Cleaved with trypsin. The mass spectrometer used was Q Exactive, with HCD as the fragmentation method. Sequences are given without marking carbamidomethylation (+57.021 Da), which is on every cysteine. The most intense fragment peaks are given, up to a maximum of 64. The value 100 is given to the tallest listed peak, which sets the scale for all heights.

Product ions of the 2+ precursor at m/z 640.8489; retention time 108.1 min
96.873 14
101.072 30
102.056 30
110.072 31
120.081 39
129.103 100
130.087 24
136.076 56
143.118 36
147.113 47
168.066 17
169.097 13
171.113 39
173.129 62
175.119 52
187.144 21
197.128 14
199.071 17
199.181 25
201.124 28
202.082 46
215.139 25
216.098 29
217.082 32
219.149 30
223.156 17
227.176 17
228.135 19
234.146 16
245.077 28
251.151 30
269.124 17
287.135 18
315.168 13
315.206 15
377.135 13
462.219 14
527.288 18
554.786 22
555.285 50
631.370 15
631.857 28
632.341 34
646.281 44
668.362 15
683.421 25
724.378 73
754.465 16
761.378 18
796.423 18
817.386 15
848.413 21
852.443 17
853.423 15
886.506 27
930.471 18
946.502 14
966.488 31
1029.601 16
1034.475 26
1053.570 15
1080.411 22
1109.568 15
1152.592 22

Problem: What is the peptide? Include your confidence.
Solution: {"KGDAIQLSFSSK": 0.99}

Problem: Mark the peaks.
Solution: imm(Q) = 101.072, imm(F) = 120.081, y1-H2O = 129.103, y1-NH3 = 130.087, y1 = 147.113, b2-NH3 = 169.097, y2 = 234.146, y5 = 555.285, y6 = 668.362, y7 = 796.423, y11 = 1152.592
Probable co-eluting peptide: SNLNQPAAFYR [z=2] - y1 = 175.119, b2 = 202.082, b3 = 315.168, y6 = 724.378, y7 = 852.443, y8 = 966.488